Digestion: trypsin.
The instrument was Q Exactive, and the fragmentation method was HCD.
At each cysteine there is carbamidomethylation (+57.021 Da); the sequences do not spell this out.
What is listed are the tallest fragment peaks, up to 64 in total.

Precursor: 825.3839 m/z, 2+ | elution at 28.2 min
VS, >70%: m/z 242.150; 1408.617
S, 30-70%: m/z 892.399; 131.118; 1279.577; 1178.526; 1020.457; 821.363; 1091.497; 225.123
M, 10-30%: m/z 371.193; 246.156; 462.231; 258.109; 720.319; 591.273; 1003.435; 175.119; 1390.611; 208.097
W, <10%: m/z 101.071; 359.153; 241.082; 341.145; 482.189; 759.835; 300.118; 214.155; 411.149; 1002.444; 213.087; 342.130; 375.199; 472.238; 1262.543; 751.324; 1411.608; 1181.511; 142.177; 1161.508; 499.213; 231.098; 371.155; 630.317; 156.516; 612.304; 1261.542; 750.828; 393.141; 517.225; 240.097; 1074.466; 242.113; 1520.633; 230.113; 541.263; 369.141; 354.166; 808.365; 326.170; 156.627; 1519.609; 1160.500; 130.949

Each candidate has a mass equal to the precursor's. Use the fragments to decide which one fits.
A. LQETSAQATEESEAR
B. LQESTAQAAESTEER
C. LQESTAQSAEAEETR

A - LQETSAQATEESEAR.

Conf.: firm, 99%
Fragment ions:
* 101.07 = immonium Q
* 175.12 = y(1)
* 213.09 = internal-ET-18
* 214.16 = a(2)
* 225.12 = b(2)-17
* 230.11 = internal-QE-28
* 231.10 = internal-ET
* 240.10 = internal-QE-18
* 242.15 = b(2)
* 246.16 = y(2)
* 258.11 = internal-QE
* 354.17 = b(3)-17
* 371.19 = b(3)
* 375.20 = y(3)
* 462.23 = y(4)
* 472.24 = b(4)
* 541.26 = b(5)-18
* 591.27 = y(5)
* 612.30 = b(6)-18
* 720.32 = y(6)
* 759.84 = y(14)-18^2+
* 821.36 = y(7)
* 892.40 = y(8)
* 1002.44 = y(9)-18
* 1003.44 = y(9)-17
* 1020.46 = y(9)
* 1074.47 = y(10)-17
* 1091.50 = y(10)
* 1161.51 = y(11)-17
* 1178.53 = y(11)
* 1262.54 = y(12)-17
* 1279.58 = y(12)
* 1390.61 = y(13)-18
* 1408.62 = y(13)